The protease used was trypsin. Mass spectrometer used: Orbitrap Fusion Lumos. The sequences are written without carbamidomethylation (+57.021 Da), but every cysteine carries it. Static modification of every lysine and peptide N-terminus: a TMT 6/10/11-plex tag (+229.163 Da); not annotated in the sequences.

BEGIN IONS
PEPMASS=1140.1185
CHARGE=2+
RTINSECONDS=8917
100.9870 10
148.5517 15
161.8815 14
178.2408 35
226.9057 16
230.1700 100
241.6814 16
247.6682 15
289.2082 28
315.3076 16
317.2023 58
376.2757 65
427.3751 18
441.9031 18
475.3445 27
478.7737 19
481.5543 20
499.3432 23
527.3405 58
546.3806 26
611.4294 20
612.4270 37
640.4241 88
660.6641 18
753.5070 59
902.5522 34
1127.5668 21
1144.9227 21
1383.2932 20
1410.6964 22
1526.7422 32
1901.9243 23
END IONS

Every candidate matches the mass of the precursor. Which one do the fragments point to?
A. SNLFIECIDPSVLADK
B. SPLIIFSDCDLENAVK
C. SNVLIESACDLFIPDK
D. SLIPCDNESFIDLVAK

SPLIIFSDCDLENAVK, labeled B. Matching b and y ions: 2 for A, 9 for B, 2 for C and 4 for D.

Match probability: 0.99
Fragment annotation:
ion	m/z
whole tag	230.1700
b4+	640.4241
y1+	376.2757
b5+	753.5070
b3+	527.3405
b1+	317.2023
a4+	612.4270
y6+	902.5522
y11+	1526.7422
a1+	289.2082
y2+	475.3445
y3+	546.3806
a3+	499.3432